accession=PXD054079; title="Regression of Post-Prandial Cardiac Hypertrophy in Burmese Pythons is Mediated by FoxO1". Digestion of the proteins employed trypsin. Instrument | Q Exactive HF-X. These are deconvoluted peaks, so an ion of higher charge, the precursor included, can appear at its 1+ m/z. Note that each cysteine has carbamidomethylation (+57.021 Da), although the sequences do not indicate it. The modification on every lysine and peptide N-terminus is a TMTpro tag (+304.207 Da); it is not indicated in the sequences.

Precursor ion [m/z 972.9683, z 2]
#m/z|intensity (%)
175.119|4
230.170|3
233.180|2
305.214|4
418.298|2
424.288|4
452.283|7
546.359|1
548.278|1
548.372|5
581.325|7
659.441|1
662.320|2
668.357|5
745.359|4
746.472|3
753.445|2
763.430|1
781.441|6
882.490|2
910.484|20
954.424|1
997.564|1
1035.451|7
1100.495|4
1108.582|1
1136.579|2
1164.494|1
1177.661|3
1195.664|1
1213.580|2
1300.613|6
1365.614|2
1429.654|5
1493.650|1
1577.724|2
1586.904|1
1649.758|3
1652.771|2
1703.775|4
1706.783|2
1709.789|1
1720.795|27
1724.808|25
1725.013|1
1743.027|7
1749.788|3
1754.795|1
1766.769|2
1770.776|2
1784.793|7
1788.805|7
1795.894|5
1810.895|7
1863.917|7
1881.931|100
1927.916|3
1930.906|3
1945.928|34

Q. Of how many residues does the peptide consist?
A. 14 amino acid residues.

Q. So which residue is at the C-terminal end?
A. Arginine, R.

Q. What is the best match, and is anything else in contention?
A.
#1 FESLEPEM[+15.9949]NSQASR, 0.99

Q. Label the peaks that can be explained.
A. 175.119 is y1, 305.214 is intact tag, 424.288 is a1, 452.283 is b1, 548.278 is y5, 581.325 is b2, 662.320 is y6, 668.357 is b3, 745.359 is y7-CH4SO, 753.445 is a4, 763.430 is b4-H2O, 781.441 is b4, 882.490 is a5, 910.484 is b5, 1035.451 is y9, 1100.495 is y10-CH4SO, 1108.582 is a7, 1136.579 is b7, 1164.494 is y10, 1213.580 is y11-CH4SO, 1300.613 is y12-CH4SO, 1429.654 is y13-CH4SO, 1493.650 is y13

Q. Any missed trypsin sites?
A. It has none.

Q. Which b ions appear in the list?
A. b1, b2, b3, b4, b5 and b7.

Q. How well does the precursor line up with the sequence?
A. Since the calculated m/z is 972.9682, the error works out to +0.1 ppm.

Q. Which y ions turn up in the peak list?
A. y1, y5, y6, y9, y10 and y13.